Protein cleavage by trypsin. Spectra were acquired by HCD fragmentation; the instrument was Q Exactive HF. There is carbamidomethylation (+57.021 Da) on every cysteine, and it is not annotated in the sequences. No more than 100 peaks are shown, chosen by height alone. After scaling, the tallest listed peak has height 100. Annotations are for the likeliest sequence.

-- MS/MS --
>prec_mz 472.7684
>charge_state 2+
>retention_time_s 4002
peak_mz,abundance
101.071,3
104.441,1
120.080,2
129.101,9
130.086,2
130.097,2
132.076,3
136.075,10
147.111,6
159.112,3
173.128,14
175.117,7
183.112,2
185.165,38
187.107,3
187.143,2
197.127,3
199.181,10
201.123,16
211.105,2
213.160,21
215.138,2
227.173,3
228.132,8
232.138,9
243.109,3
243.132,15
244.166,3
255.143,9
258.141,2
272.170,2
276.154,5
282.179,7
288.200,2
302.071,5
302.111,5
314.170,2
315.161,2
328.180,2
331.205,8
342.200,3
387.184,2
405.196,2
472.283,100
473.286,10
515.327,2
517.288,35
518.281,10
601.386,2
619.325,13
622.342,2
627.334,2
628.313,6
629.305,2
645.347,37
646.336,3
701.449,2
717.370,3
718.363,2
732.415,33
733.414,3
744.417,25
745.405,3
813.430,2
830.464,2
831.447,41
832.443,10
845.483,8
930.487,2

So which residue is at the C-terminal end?
Arginine (R).

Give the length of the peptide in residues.
8 amino acid residues.

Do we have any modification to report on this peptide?
Modifications to report: none.

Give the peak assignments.
175.117 [y1] | 232.138 [y2] | 331.205 [y3] | 517.288 [y4] | 645.347 [y5] | 744.417 [y6] | 831.447 [y7] | 201.123 [b2] | 628.313 [y5-17] | 813.430 [y7-18] | 183.112 [b2-18] | 282.179 [b3-18] | 173.128 [a2] | 159.112 [int(SV-28)] | 187.107 [int(SV)] | 228.132 [int(VQ)] | 101.071 [immonium Q] | 832.443 [y7 M+1]

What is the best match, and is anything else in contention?
- ISVQWVGR - 0.99

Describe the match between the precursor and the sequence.
Calculation gives m/z 472.7693, hence an error of -1.8 ppm.

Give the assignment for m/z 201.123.
The ion observed at m/z 201.123 is b2. It represents the first 2 residues (IS), charge 1+.

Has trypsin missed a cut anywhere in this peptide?
There are none.

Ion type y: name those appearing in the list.
y1, y2, y3, y4, y5, y6 and y7.